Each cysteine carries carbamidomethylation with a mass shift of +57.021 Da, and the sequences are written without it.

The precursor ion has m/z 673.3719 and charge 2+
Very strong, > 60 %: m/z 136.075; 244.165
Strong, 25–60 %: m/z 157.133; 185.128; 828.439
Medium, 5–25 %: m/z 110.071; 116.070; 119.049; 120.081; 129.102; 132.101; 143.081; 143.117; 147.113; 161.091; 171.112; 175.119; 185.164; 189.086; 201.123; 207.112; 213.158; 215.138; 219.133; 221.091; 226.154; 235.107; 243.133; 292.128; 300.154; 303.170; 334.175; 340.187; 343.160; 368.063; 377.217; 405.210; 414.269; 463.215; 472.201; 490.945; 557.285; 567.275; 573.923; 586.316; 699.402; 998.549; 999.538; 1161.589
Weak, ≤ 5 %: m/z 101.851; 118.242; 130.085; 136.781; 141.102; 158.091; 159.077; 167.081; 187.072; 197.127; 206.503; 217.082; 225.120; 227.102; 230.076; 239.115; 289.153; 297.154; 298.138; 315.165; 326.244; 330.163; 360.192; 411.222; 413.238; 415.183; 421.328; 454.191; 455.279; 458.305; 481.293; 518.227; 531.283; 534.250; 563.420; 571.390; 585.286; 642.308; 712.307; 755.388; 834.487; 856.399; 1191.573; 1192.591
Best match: IAYGIEIGDGIPK
Reliability: 99%
PTMs: none
Precursor error: +0.2 ppm
Intensity explained: 66%
Backbone bonds with an ion: 9 of 12
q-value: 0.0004
Source protein: Sterol 24-C-methyltransferase (DASC09_052710, A0AAV5QTA8)
Residues: 242-254
Labelled peaks: 129.102 (y1-H2O), 130.085 (y1-NH3), 136.075 (imm Y), 143.117 (int(GI-CO)), 147.113 (y1), 157.133 (a2), 171.112 (int(GI)), 185.128 (b2), 207.112 (int(AY-CO)), 215.138 (int(IE-CO)), 221.091 (int(YG)), 226.154 (y2-H2O), 230.076 (int(GDG)), 235.107 (int(AY)), 243.133 (int(IE)), 244.165 (y2), 292.128 (int(AYG)), 300.154 (int(GIE)), 334.175 (int(YGI)), 343.160 (int(IGDG)), 377.217 (a4), 405.210 (b4), 413.238 (int(GIEI)), 414.269 (y4), 415.183 (int(EIGD)), 463.215 (int(YGIE)), 586.316 (y6), 699.402 (y7), 828.439 (y8), 998.549 (y10)

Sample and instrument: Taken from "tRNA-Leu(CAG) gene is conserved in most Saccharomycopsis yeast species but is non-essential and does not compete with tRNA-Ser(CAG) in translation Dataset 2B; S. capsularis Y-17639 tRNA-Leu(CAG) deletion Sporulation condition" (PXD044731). The sample was sourced from Saccharomycopsis capsularis. Experimental condition: strain: NRRL Y-17639; genotype: tRNA-Leu(CAG) deletion; material: cells; treatment: sporulation condition; medium: YM agar; time: 24 days at 25 °C. Enzyme: trypsin. Tandem mass spectra were obtained on Q Exactive. Charge deconvolution was applied to those fragments whose charge was readable.